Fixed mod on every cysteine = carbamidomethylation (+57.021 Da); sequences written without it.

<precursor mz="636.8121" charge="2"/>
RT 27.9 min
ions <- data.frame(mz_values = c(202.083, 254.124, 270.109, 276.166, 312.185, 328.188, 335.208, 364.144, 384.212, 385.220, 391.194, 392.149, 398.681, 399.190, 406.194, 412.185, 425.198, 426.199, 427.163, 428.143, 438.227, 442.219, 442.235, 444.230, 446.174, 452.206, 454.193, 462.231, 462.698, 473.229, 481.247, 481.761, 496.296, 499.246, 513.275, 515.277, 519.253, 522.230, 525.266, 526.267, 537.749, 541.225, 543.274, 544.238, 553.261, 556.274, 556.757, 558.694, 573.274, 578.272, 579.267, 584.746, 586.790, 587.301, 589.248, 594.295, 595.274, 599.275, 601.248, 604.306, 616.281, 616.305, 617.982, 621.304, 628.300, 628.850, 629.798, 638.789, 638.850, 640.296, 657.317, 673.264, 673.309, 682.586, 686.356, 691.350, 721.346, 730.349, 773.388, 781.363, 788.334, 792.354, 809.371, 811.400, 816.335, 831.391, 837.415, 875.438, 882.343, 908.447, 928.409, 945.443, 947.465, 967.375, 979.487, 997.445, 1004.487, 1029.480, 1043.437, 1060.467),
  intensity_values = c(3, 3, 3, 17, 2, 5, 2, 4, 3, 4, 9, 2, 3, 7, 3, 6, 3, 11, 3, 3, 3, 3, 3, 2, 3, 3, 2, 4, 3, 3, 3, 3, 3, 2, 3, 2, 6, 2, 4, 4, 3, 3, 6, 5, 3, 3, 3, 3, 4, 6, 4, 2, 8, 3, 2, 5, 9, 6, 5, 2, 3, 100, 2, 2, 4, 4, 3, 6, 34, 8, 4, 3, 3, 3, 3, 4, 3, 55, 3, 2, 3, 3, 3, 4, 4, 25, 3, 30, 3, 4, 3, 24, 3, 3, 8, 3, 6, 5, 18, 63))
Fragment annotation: y2 +TR at 276.166; y3 +D at 391.194; y4 +A at 462.231; y5 +G at 519.253; y6 +P at 616.305; y7 +N at 730.349; y8 +T at 831.391; y9 +N at 945.443; y9²⁺ at 473.229; y10 +D at 1060.467; b3 +VID at 328.188; b4 +N at 442.235; b5 +T at 543.274; b6 +N at 657.317; b8 +PG at 811.400; b10 +AD at 997.445; y6-NH3 at 599.275; y9-NH3 at 928.409; y10-NH3 at 1043.437; y10-NH3²⁺ at 522.230; y11-H2O²⁺ at 578.272; b4-NH3 at 425.198; b5-H2O at 525.266; b6-NH3 at 640.296; parent-NH3²⁺ at 628.300
Leading candidate: VIDNTNPGADTR (very high, 99%)
Elemental formula: C51H85N17O21 | Monoisotopic mass: 1271.6106 Da | Precursor mass error: -0.7 ppm | Intensity explained: 54% | Bonds covered: 9 of 11 | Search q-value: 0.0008 | Observed mass: 1271.610 Da

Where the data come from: The sample comes from Adineta vaga. The sample: material: whole animal soluble protein extract. The sample was digested using trypsin. Acquisition was done on timsTOF Pro.